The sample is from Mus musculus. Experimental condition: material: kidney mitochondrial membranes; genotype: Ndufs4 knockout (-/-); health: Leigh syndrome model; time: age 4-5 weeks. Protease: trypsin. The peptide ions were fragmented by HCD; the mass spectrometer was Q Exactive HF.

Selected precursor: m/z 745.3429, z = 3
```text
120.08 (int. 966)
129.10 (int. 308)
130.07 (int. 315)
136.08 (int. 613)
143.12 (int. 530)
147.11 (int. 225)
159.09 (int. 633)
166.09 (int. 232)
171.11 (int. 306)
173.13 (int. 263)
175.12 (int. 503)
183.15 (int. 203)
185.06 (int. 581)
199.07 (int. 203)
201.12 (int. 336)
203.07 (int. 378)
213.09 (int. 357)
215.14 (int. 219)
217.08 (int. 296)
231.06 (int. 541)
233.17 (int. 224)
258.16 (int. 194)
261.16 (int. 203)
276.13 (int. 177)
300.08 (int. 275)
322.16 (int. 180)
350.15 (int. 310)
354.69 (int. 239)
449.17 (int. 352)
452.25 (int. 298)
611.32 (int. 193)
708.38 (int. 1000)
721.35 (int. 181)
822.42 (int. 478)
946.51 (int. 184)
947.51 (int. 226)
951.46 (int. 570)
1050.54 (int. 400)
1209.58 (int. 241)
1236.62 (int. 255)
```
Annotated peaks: 175.12 y1 +R, 611.32 y5, 708.38 y6 +P, 354.69 y6(2+), 822.42 y7 +N, 951.46 y8 +E, 1050.54 y9 +V, 1236.62 y10 +W, 231.06 b2 +DD, 300.08 b3-H2O, 203.07 a2, 199.07 int(SE-H2O), 217.08 int(SE), 233.17 int(FI-CO), 261.16 int(FI), 276.13 int(QF), 322.16 int(YW-CO), 350.15 int(YW), 120.08 imm. F, 136.08 imm. Y, 159.09 imm. W
Candidates, best first:
1. DDSEQFIYWVENPGEIHR (prob. 0.90)
Modifications: none | Theoretical neutral mass: 2233.0076 Da | Bonds covered: 8 of 17 | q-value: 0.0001 | Source protein: Low-density lipoprotein receptor-related protein 2 (Lrp2, A2ARV4) | Location: 1787-1804 | Organism: Mus musculus | Measured neutral mass: 2233.007 Da | Order taken from the database: S3-Y8, G14-H17